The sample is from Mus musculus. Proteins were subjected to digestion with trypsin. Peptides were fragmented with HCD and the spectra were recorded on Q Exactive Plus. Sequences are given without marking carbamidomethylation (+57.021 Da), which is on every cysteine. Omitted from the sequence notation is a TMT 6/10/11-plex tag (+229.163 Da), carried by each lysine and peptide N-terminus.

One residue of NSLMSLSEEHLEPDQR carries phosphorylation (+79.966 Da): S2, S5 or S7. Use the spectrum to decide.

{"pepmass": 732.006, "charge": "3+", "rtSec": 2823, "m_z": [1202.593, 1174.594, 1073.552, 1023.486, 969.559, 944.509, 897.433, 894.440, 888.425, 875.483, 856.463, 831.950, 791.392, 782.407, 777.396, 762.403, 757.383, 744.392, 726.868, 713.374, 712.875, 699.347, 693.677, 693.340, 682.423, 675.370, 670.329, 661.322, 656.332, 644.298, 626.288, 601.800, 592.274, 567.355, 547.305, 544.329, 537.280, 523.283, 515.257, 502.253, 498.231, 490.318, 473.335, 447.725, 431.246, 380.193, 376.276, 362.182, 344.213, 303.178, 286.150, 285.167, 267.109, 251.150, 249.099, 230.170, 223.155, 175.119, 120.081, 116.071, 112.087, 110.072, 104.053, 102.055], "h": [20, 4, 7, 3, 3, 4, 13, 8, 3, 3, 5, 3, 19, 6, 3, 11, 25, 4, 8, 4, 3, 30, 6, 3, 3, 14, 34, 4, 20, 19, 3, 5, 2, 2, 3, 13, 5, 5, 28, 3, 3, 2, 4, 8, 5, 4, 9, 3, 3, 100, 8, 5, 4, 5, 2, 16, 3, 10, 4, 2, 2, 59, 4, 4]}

Take b5 at 762.403 and b6 at 875.483: this evidence fits S7 and not S5. S7 accounts for b3 at 544.329, b4 at 675.370 and b5 at 762.403, which S2 cannot do. The site turns out to be S7: NSLMSLS[+79.9663]EEHLEPDQR.

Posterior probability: 99%
Fragment ions: 175.119 = y1 | 303.178 = y2 | 515.257 = y4 | 644.298 = y5 | 757.383 = y6 | 894.440 = y7 | 447.725 = y7^2 | 1023.486 = y8 | 344.213 = b1 | 431.246 = b2 | 544.329 = b3 | 675.370 = b4 | 762.403 = b5 | 875.483 = b6 | 285.167 = y2-H2O | 286.150 = y2-NH3 | 498.231 = y4-NH3 | 626.288 = y5-H2O | 744.392 = b5-H2O | 944.509 = b7-H3PO4 | 1073.552 = b8-H3PO4 | 1202.593 = b9-H3PO4 | 670.329 = b10-H3PO4^2 | 726.868 = b11-H3PO4^2 | 791.392 = b12-H3PO4^2 | 897.433 = b14-H3PO4^2 | 699.347 = p-H3PO4^3 | 223.155 = internal-HL-CO | 249.099 = internal-EH-H2O | 251.150 = internal-HL | 267.109 = internal-EH | 362.182 = internal-EHL-H2O | 380.193 = internal-EHL | 102.055 = immonium E | 104.053 = immonium M | 110.072 = immonium H | 112.087 = immonium R-NH3 | 230.170 = intact tag